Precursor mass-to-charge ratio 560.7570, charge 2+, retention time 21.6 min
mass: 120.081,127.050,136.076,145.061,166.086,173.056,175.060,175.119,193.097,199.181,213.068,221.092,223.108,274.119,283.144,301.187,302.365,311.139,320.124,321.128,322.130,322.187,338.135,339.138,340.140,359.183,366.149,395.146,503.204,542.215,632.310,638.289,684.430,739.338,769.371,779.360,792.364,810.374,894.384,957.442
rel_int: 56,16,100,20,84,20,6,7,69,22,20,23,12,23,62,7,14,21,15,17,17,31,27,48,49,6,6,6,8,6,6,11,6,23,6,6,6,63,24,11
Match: YFATNSDFR (0.99)
Mods: none
Molecular formula: C51H69N13O16
Calculated mass: 1119.4985 Da
Precursor error: +0.8 ppm
Share of listed intensity explained: 40%
Bonds covered: 6 of 8
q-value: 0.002
Observed mass: 1119.499 Da
Annotated peaks: 175.119 [y1+], 322.187 [y2+], 638.289 [y5+], 739.338 [y6+], 810.374 [y7+], 957.442 [y8+], 311.139 [b2+], 792.364 [y7-H2O+], 283.144 [a2+], 120.081 [F immonium], 136.076 [Y immonium]

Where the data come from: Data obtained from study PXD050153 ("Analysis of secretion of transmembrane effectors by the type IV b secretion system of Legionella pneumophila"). Source organism: Legionella pneumophila. The digest was prepared with trypsin. The spectra come from Q Exactive, and fragmentation was by HCD.